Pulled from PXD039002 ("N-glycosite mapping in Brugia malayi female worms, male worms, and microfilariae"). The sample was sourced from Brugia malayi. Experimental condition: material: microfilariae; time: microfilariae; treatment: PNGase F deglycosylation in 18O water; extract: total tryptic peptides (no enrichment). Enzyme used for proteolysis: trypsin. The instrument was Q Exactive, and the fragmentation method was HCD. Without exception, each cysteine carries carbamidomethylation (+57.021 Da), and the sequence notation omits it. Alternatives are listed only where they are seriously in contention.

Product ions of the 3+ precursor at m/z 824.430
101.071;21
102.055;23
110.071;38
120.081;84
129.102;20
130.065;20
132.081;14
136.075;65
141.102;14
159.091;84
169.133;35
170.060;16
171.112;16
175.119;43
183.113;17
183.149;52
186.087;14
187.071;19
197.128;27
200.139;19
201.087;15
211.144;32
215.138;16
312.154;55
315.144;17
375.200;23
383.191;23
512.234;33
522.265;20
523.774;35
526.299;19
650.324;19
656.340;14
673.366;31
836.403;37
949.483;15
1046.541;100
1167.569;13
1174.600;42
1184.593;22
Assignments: 101.071 Q immonium; 102.055 E immonium; 120.081 F immonium; 159.091 W immonium; 169.133 PV-CO internal; 171.112 b2; 175.119 y1; 183.149 PL-CO internal; 186.087 GQ internal; 187.071 DA internal; 197.128 PV internal; 201.087 AE internal; 211.144 PL internal; 312.154 PVD internal; 315.144 WQ internal; 375.200 y3; 383.191 PVDA internal; 512.234 PVDAE internal; 522.265 y4; 523.774 y8++; 526.299 b5; 650.324 y5; 656.340 b6-NH3; 673.366 b6; 836.403 y6; 949.483 y7; 1046.541 y8; 1167.569 b11-NH3; 1174.600 y10; 1184.593 b11
Rank 1: LGQNLFPVDAEIGAPLWQFAER (0.99)
PTMs: none | Elemental formula: C115H171N29O32 | Monoisotopic mass: 2470.2645 Da | Matched intensity: 80% | Backbone bonds with an ion: 12 of 21 | Protein match: BMA-DPF-4 (bma-dpf-4, A0A0K0J8Y7) | Species: Brugia malayi | Precursor neutral mass: 2470.268 Da